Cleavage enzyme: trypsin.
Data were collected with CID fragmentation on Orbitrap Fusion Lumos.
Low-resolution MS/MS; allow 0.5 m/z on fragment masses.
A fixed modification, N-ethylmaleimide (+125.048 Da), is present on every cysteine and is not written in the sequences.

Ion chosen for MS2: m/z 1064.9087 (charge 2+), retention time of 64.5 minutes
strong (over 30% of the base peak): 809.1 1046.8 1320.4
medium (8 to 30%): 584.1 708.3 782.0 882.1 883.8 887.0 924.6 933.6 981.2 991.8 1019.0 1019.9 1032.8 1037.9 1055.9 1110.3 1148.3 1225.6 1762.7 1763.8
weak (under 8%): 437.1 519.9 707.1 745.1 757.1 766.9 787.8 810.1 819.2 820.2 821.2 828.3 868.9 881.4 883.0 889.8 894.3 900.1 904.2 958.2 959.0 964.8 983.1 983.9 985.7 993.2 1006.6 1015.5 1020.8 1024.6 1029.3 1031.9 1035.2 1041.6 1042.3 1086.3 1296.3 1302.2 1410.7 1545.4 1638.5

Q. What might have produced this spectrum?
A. YVCCNADEGDPGAFM[Oxidation]DR
How sure: 99%

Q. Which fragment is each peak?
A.
m/z 437.1: y3
m/z 584.1: y4
m/z 809.1: y7
m/z 981.2: y9
m/z 1110.3: y10
m/z 1225.6: y11
m/z 1296.3: y12
m/z 1638.5: y14
m/z 933.6: y15++
m/z 983.1: y16++
m/z 904.2: b6
m/z 1019.0: b7
m/z 1148.3: b8
m/z 1320.4: b10
m/z 1545.4: b13
m/z 887.0: b6-NH3
m/z 1302.2: b10-H2O
m/z 1055.9: precursor-H2O++
m/z 810.1: y7 isotope

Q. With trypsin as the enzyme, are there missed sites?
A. No missed sites.

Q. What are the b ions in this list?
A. b6, b7, b8, b10 and b13.

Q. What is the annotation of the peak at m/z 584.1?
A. m/z 584.1 corresponds to y4, i.e. the last 4 residues (FMDR), charge 1+.

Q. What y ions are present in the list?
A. y3, y4, y7, y9, y10, y11, y12, y14, y15 and y16.